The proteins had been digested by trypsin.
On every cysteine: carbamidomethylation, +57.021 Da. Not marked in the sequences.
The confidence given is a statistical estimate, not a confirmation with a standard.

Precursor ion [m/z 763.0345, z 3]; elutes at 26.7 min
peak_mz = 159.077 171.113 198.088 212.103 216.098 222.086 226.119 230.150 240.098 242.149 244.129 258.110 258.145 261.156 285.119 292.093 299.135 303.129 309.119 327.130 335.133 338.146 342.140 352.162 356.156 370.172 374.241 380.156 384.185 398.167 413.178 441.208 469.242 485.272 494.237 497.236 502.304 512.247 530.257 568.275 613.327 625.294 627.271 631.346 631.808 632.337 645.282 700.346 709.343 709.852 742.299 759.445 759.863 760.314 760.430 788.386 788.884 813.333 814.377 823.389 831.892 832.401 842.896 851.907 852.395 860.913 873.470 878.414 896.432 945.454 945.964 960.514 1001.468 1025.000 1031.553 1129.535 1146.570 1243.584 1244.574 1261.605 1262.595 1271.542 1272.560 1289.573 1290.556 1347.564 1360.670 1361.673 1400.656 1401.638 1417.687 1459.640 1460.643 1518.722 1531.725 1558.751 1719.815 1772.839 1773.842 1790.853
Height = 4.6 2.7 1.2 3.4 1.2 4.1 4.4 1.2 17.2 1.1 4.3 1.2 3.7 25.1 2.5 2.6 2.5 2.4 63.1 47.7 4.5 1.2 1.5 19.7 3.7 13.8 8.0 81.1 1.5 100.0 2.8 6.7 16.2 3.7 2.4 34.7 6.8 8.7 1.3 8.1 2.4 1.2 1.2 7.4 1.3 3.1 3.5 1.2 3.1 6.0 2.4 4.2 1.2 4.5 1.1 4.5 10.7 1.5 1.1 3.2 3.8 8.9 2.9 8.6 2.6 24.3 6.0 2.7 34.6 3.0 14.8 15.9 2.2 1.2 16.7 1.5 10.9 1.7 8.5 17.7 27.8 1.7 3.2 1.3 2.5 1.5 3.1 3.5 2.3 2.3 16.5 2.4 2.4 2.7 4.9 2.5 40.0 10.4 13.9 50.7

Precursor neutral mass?
First m/z − 1.00728, then × 3: 2286.082 Da.

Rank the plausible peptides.
- [Gln->pyro-Glu]-QQSAVAGSGTGVDDASNKEQINK - 99%

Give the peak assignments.
261.16 → y2
374.24 → y3
502.30 → y4
631.35 → y5
759.45 → y6
873.47 → y7
960.51 → y8
1031.55 → y9
1146.57 → y10
1261.61 → y11
1360.67 → y12
1417.69 → y13
709.34 → y13^2
1518.72 → y14
759.86 → y14^2
788.39 → y15^2
831.89 → y16^2
1719.82 → y17
1790.85 → y18
945.45 → y19^2
240.10 → b2
327.13 → b3
398.17 → b4
497.24 → b5
568.28 → b6
625.29 → b7
244.13 → y2-17
485.27 → y4-17
613.33 → y5-18
1129.54 → y10-17
1243.58 → y11-18
1244.57 → y11-17
1400.66 → y13-17
700.35 → y13-18^2
1558.75 → y15-17
823.39 → y16-17^2
851.91 → y17-17^2
1772.84 → y18-18
1773.84 → y18-17
222.09 → b2-18
309.12 → b3-18
380.16 → b4-18
852.40 → b10-18
212.10 → a2
299.14 → a3
370.17 → a4
469.24 → a5
159.08 → int(SA)
171.11 → int(AV)
198.09 → int(QS-18)
216.10 → int(QS)
230.15 → int(KE-28)
242.15 → int(QI)
258.11 → int(EQ)
258.15 → int(KE)
303.13 → int(GSGT)
1361.67 → y12 isotope

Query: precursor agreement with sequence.
Error +4.1 ppm vs. calculated m/z 763.0314.

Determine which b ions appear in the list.
b2, b3, b4, b5, b6 and b7.